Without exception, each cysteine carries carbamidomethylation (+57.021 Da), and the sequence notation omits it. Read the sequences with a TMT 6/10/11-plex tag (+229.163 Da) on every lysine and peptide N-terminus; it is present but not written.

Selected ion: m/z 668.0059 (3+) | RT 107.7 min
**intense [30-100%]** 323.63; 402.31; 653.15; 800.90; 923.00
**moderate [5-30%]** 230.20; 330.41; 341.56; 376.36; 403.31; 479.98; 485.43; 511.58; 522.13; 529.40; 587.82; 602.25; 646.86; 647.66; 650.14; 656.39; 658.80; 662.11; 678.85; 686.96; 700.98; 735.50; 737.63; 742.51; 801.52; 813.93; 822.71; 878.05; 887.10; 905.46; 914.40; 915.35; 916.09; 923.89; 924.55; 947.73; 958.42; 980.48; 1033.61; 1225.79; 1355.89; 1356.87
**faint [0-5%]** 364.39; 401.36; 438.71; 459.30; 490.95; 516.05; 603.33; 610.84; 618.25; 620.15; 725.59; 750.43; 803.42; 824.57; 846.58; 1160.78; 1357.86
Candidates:
- GDGPWYQFPTPEK + a sodium ion in place of a proton (+21.982 Da) (site open), good, 90%
Taxon: Mus musculus; Observed mass: 2000.996 Da
Marked peaks: y1 (376.36) | y4 (725.59) | y5 (822.71) | y6^2 (485.43) | y11^2 (800.90) | b2 (402.31) | b3 (459.30) | b3^2 (230.20) | b5 (742.51) | b6 (905.46) | b7 (1033.61) | b12^2 (813.93) | precursor-H2O^3 (662.11) | b2 iso1 (403.31)

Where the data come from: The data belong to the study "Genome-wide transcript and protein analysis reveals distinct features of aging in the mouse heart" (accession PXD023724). The sample derives from Mus musculus. Experimental condition: strain: Diversity Outbred; material: heart; mixed in run: 10 mice of ages 6, 12 and 18 months, both sexes. Enzymatic digestion was performed using trypsin. Instrument: Orbitrap Fusion, CID. Low-resolution MS/MS; allow 0.5 m/z on fragment masses.